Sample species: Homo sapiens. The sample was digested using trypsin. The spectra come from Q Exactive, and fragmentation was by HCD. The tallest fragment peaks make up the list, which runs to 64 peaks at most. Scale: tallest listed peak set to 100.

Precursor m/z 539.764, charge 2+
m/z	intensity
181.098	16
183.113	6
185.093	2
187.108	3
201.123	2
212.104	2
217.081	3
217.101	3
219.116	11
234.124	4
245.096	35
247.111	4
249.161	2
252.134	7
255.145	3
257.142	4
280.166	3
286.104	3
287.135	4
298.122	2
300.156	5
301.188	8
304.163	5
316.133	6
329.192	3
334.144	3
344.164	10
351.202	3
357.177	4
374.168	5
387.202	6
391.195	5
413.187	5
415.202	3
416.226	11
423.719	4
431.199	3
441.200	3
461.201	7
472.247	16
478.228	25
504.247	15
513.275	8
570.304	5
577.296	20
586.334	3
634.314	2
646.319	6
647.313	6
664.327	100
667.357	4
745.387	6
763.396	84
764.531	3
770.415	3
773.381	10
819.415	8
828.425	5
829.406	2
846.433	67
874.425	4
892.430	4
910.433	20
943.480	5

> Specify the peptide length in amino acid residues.
10 residues in total.

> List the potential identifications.
APM(+15.99)VSVSSER
ID confidence: firm

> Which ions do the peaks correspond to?
187.108 -> int(VS), 217.081 -> int(SE), 217.101 -> int(PM(+15.99)-CO), 219.116 -> int(M(+15.99)V-CO), 245.096 -> int(PM(+15.99)), 247.111 -> int(M(+15.99)V), 252.134 -> b3-CH4SO, 287.135 -> y2-NH3, 298.122 -> b3-H2O, 304.163 -> y2, 316.133 -> b3, 334.144 -> int(M(+15.99)VS), 344.164 -> int(PM(+15.99)V), 351.202 -> b4-CH4SO, 374.168 -> y3-NH3, 391.195 -> y3, 415.202 -> b4, 431.199 -> int(PM(+15.99)VS), 461.201 -> y4-NH3, 472.247 -> y9-CH4SO++, 478.228 -> y4, 504.247 -> y9++, 577.296 -> y5, 646.319 -> y6-H2O, 664.327 -> y6, 745.387 -> y7-H2O, 763.396 -> y7, 846.433 -> y8-CH4SO, 892.430 -> y8-H2O, 910.433 -> y8

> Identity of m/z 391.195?
For m/z 391.195, the assignment is y3: the last 3 residues (SER), charge 1+.

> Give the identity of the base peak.
The m/z 664.327 peak is y6, meaning the last 6 residues (SVSSER), charge 1+.